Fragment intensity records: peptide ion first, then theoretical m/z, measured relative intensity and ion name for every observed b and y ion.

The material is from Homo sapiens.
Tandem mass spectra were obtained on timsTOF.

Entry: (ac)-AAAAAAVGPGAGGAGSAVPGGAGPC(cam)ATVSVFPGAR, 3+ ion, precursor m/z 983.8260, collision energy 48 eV
* 469.24 -> 999 b6;
* 327.17 -> 899 b4;
* 398.20 -> 821 b5;
* 850.43 -> 693 y18++;
* 568.31 -> 608 b7;
* 400.23 -> 600 y4;
* 800.90 -> 550 y17++;
* 1164.58 -> 546 y11;
* 547.30 -> 531 y5;
* 850.44 -> 480 b11;
* 1163.07 -> 414 y27++;
* 933.52 -> 372 y9;
* 625.33 -> 306 b8;
* 695.35 -> 302 y14++;
* 1191.58 -> 302 y28++;
* 1004.55 -> 260 y10;
* 659.83 -> 240 y13++;
* 1114.55 -> 232 y26++;
* 1318.66 -> 232 y13;
* 1261.64 -> 225 y12;
* 1312.16 -> 221 y31++;
* 256.13 -> 209 b3;
* 1035.52 -> 201 b14;
* 646.37 -> 194 y6;
* 733.40 -> 194 y7;
* 1600.79 -> 190 y17;
* 779.40 -> 178 b10;
* 832.47 -> 170 y8;
* 631.32 -> 151 y12++

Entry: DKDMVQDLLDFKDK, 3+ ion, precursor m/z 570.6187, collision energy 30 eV
* 652.33 -> 999 y5;
* 610.83 -> 519 y10++;
* 832.35 -> 452 b7;
* 765.41 -> 434 y6;
* 945.43 -> 406 b8;
* 383.21 -> 392 y6++;
* 676.35 -> 378 y11++;
* 359.17 -> 353 b6++;
* 589.27 -> 346 b5;
* 733.86 -> 325 y12++;
* 262.14 -> 318 y2;
* 416.68 -> 311 b7++;
* 587.28 -> 311 b10++;
* 529.76 -> 304 b9++;
* 537.30 -> 286 y4;
* 717.32 -> 272 b6;
* 490.20 -> 265 b4;
* 878.50 -> 251 y7;
* 1220.65 -> 230 y10;
* 993.53 -> 226 y8;
* 1173.55 -> 198 b10;
* 359.16 -> 131 b3;
* 1121.58 -> 127 y9

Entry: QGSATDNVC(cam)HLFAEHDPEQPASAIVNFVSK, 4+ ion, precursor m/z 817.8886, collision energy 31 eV
* 1068.96 -> 999 b19++;
* 592.26 -> 846 b11++;
* 403.74 -> 802 y7++;
* 439.26 -> 639 y8++;
* 934.46 -> 622 y17++;
* 594.32 -> 551 y5;
* 566.82 -> 519 y11++;
* 806.48 -> 486 y7;
* 1153.00 -> 486 b21++;
* 630.85 -> 480 y12++;
* 891.88 -> 410 b16++;
* 964.55 -> 399 y9;
* 701.31 -> 393 b13++;
* 801.41 -> 344 y15++;
* 1330.58 -> 328 b12;
* 1070.43 -> 262 b10;
* 693.39 -> 257 y6;
* 1043.52 -> 251 y19++;
* 877.51 -> 224 y8;
* 1132.64 -> 197 y11;
* 482.78 -> 147 y9++

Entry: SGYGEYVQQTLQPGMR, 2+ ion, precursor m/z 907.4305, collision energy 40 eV
* 588.29 -> 999 y5;
* 756.32 -> 919 b7;
* 460.23 -> 752 y4;
* 1058.54 -> 734 y9;
* 657.25 -> 672 b6;
* 701.38 -> 539 y6;
* 930.48 -> 451 y8;
* 1320.67 -> 442 y11;
* 1113.48 -> 416 b10;
* 884.38 -> 407 b8;
* 1354.63 -> 407 b12;
* 802.42 -> 310 y7

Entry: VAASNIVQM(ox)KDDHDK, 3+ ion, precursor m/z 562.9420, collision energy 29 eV
* 723.34 -> 999 y12++;
* 794.38 -> 913 y14++;
* 514.23 -> 435 y4;
* 262.14 -> 425 y2;
* 757.35 -> 349 y6;
* 556.31 -> 272 b6;
* 679.82 -> 268 y11++;
* 713.34 -> 249 b13++;
* 758.86 -> 229 y13++;
* 1131.51 -> 201 y9;
* 1032.44 -> 186 y8

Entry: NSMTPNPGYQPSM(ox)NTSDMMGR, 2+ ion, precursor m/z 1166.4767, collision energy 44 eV
* 1058.41 -> 999 y9;
* 1242.49 -> 898 y11;
* 609.25 -> 734 y5;
* 1370.55 -> 658 y12;
* 494.22 -> 607 y4;
* 645.27 -> 468 b6

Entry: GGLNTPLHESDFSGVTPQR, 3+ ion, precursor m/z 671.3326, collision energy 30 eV
* 501.28 -> 999 y4;
* 657.37 -> 864 y6;
* 400.23 -> 682 y3;
* 892.93 -> 396 y16++;
* 744.40 -> 386 y7;
* 680.32 -> 371 y12++;
* 835.91 -> 319 y15++;
* 446.24 -> 315 y8++;
* 443.22 -> 288 b5;
* 756.36 -> 271 b15++;
* 372.70 -> 265 y7++;
* 706.83 -> 259 b14++;
* 561.26 -> 251 b11++;
* 785.39 -> 251 y14++;
* 949.47 -> 247 y17++;
* 1121.52 -> 245 b11;
* 806.88 -> 240 b16++;
* 1511.71 -> 226 b15;
* 634.80 -> 216 b12++;
* 678.31 -> 211 b13++;
* 303.18 -> 207 y2;
* 547.27 -> 203 y10++;
* 736.86 -> 191 y13++;
* 342.18 -> 172 b4;
* 891.47 -> 168 y8;
* 1006.50 -> 160 y9;
* 1093.53 -> 155 y10;
* 503.75 -> 151 y9++;
* 1222.57 -> 135 y11;
* 600.35 -> 129 y5;
* 1355.62 -> 110 b13;
* 611.79 -> 97 y11++;
* 790.42 -> 95 b8;
* 919.44 -> 83 b18++;
* 919.46 -> 81 b9;
* 1412.64 -> 77 b14;
* 1268.59 -> 60 b12;
* 329.19 -> 58 y6++;
* 1359.63 -> 58 y12

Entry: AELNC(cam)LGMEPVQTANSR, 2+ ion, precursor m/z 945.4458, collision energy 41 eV
* 548.28 -> 999 y5;
* 1001.50 -> 739 y9;
* 314.17 -> 622 b3;
* 889.39 -> 594 b8;
* 1132.54 -> 572 y10;
* 588.24 -> 536 b5;
* 1189.56 -> 514 y11;
* 872.46 -> 500 y8;
* 676.34 -> 405 y6;
* 1302.65 -> 340 y12;
* 701.33 -> 210 b6;
* 1018.43 -> 210 b9

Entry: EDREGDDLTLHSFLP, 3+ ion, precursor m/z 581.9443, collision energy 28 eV
* 758.34 -> 999 b13++;
* 814.88 -> 713 b14++;
* 684.80 -> 324 b12++;
* 641.29 -> 312 b11++;
* 401.18 -> 302 b3;
* 607.81 -> 280 y11++;
* 807.89 -> 212 y14++;
* 927.53 -> 196 y8;
* 1031.43 -> 190 b9;
* 817.30 -> 180 b7;
* 702.27 -> 167 b6;
* 713.40 -> 112 y6;
* 814.45 -> 106 y7;
* 1144.51 -> 93 b10

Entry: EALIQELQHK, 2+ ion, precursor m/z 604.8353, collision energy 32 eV
* 782.42 -> 999 y6;
* 412.23 -> 652 y3;
* 525.31 -> 611 y4;
* 314.17 -> 574 b3;
* 895.50 -> 570 y7;
* 284.17 -> 525 y2;
* 654.36 -> 488 y5;
* 427.26 -> 444 b4;
* 201.09 -> 302 b2;
* 1008.58 -> 287 y8;
* 925.50 -> 261 b8;
* 555.31 -> 220 b5;
* 1079.62 -> 171 y9

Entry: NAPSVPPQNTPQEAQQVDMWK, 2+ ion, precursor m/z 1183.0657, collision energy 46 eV
* 469.24 -> 999 b5;
* 464.23 -> 896 y3;
* 1134.52 -> 838 y9;
* 579.26 -> 808 y4;
* 333.19 -> 514 y2

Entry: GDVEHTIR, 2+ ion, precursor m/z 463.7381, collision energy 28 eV
* 655.35 -> 999 y5;
* 526.31 -> 703 y4;
* 288.20 -> 496 y2;
* 639.27 -> 269 b6;
* 389.25 -> 256 y3;
* 754.42 -> 216 y6;
* 401.17 -> 195 b4;
* 538.23 -> 176 b5;
* 752.36 -> 165 b7

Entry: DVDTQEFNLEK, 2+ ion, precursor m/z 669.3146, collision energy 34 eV
* 779.39 -> 999 y6;
* 559.24 -> 769 b5;
* 503.28 -> 732 y4;
* 389.24 -> 599 y3;
* 431.18 -> 582 b4;
* 1123.53 -> 556 y9;
* 949.39 -> 545 b8;
* 650.35 -> 529 y5;
* 907.45 -> 422 y7;
* 330.13 -> 406 b3;
* 688.28 -> 390 b6;
* 1008.50 -> 347 y8;
* 276.16 -> 342 y2;
* 1062.47 -> 310 b9;
* 1191.52 -> 310 b10;
* 835.35 -> 283 b7

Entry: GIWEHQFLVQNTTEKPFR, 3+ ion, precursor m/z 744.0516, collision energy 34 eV
* 777.43 -> 999 y6;
* 610.33 -> 901 y10++;
* 496.76 -> 780 y8++;
* 872.96 -> 764 y14++;
* 449.71 -> 742 b7++;
* 727.36 -> 742 b12++;
* 676.84 -> 720 b11++;
* 486.23 -> 710 b4;
* 506.26 -> 682 b8++;
* 560.79 -> 672 y9++;
* 740.40 -> 584 y12++;
* 619.82 -> 546 b10++;
* 1110.57 -> 546 b9;
* 439.74 -> 513 y7++;
* 676.38 -> 502 y5;
* 1120.57 -> 502 y9;
* 1011.50 -> 448 b8;
* 1332.73 -> 442 y11;
* 842.41 -> 431 b14++;
* 804.43 -> 420 y13++;
* 1030.52 -> 420 y16++;
* 666.87 -> 355 y11++;
* 937.48 -> 355 y15++;
* 389.22 -> 344 y6++;
* 751.35 -> 344 b6;
* 878.47 -> 339 y7;
* 1352.67 -> 328 b11;
* 898.42 -> 317 b7;
* 419.24 -> 295 y3;
* 547.34 -> 295 y4;
* 1238.63 -> 284 b10;
* 623.29 -> 262 b5;
* 992.52 -> 246 y8;
* 357.19 -> 213 b3;
* 1479.80 -> 202 y12;
* 1219.64 -> 175 y10